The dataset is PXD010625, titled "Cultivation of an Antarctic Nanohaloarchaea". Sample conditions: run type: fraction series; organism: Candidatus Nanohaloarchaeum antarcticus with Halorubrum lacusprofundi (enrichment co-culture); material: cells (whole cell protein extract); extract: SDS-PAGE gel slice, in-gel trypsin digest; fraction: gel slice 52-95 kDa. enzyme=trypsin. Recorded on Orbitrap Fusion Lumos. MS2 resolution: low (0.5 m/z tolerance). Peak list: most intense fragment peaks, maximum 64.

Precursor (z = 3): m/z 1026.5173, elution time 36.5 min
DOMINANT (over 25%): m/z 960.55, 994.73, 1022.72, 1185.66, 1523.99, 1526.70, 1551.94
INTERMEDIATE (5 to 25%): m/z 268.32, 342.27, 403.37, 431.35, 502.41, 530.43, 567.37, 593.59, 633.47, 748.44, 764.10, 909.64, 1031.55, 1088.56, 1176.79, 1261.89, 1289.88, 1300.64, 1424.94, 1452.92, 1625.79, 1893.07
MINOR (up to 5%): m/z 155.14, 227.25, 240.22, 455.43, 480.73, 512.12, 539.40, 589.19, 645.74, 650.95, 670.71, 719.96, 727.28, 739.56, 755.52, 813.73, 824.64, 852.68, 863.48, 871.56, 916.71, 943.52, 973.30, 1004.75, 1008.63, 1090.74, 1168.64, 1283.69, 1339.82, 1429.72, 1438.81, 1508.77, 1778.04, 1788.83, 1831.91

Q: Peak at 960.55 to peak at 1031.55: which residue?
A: Gap of 71.00 observed, consistent with residue mass 71.04 for alanine (A).

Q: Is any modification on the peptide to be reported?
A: No, none.

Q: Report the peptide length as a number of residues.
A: It contains 30 residues.

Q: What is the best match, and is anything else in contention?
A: VVRPTGELGIPGLYVPEDPGAPDDMAAQGR
Chance of being right: 99%

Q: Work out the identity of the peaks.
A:
ion	m/z
y3-H2O	342.27
y4	431.35
y9++	480.73
y5	502.41
b10++	512.12
b12++	589.19
y12++ or b6-NH3	593.59
y6	633.47
b13++	645.74
y13++	650.95
b7	739.56
y7	748.44
y15++	764.10
y16++	813.73
a8	824.64
b8	852.68
y8	863.48
b9	909.64
y9-NH3	943.52
y9	960.55
a10	994.73
b10-H2O	1004.75
b10	1022.72
y10	1031.55
y11	1088.56
y12-NH3	1168.64
b12	1176.79
y12	1185.66
a13	1261.89
y13-NH3	1283.69
b13	1289.88
y13	1300.64
a14	1424.94
y14	1429.72
b14	1452.92
y15-H2O	1508.77
a15	1523.99
y15	1526.70
b15	1551.94
y16	1625.79
b17	1778.04
y17	1788.83
b18	1893.07

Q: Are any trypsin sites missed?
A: Missed cleavages: none.

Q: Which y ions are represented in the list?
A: y4, y5, y6, y7, y8, y9, y10, y11, y12, y13, y14, y15, y16 and y17.

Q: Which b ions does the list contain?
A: b7, b8, b9, b10, b12, b13, b14, b15, b17 and b18.

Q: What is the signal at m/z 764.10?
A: At m/z 764.10 the ion is y15++, which denotes the last 15 residues (PEDPGAPDDMAAQGR), charge 2+.